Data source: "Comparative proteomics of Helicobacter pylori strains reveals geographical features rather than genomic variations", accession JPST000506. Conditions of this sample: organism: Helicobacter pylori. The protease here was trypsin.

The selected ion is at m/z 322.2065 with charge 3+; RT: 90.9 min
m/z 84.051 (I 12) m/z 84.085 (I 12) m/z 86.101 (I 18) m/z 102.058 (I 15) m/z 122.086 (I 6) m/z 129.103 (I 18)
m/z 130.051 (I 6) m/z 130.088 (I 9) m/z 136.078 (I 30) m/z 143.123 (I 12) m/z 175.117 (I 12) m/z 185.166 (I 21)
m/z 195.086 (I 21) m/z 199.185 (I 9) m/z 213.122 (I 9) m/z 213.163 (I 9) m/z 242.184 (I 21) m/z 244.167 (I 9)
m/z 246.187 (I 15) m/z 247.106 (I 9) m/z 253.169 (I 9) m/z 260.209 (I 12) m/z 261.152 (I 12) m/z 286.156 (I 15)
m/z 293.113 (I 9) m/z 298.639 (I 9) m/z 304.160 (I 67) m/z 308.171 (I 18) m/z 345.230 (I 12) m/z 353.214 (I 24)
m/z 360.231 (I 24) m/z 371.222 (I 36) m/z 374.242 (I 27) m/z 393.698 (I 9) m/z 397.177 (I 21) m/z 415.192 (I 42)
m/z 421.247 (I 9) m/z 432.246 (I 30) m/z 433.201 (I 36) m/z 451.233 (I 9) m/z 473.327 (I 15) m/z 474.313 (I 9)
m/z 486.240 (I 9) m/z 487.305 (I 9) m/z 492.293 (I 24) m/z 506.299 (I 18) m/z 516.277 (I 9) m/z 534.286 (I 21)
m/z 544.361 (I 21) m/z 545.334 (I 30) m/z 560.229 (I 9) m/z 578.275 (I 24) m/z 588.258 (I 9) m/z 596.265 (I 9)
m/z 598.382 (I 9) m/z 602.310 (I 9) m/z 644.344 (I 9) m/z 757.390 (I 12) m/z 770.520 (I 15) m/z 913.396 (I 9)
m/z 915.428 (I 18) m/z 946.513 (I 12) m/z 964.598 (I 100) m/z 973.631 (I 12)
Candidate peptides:
  GHIIAIGRK - fairly high
Modifications: none; Mass error: -0.1 ppm; Cleavages seen: 5 of 8
Fragment matches:
y3	360.231
y4	473.327
y5	544.361
y7	770.520
b2	195.086
b3	308.171
b4	421.247
b5	492.293
y1-18	129.103
y1-17	130.088
parent	964.598
Likely interfering peptide: KLEYEER [z=3] - y1 175.117, b2 242.184, y2 304.160, b3 371.222, y3 433.201, b4 534.286, y4 596.265